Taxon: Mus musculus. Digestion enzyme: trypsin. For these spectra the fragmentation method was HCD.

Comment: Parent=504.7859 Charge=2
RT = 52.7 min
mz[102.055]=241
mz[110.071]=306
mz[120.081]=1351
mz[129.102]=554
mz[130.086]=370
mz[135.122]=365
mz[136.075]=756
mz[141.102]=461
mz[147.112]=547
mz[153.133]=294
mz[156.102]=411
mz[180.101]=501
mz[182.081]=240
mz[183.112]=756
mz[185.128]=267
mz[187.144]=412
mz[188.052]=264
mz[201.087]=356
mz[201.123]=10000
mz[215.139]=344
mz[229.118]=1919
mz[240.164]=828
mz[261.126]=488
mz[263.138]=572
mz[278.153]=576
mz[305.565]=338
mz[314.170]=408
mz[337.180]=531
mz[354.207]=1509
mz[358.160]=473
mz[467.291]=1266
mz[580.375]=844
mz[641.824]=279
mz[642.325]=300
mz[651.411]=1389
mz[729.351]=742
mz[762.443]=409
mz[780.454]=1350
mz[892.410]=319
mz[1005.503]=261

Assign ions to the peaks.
{"102.055": "E immonium", "135.122": "y1-H2O", "153.133": "y1", "185.128": "int(AL)", "201.087": "int(EA)", "201.123": "a2", "229.118": "b2", "240.164": "y2", "314.170": "int(LEA)", "337.180": "y3-NH3", "354.207": "y3", "358.160": "b3", "467.291": "y4", "580.375": "y5", "651.411": "y6", "762.443": "y7-H2O", "780.454": "y7"}

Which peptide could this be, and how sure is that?
DLEALLNSK(+6)
Assignment confidence: 99%
Also possible: nothing close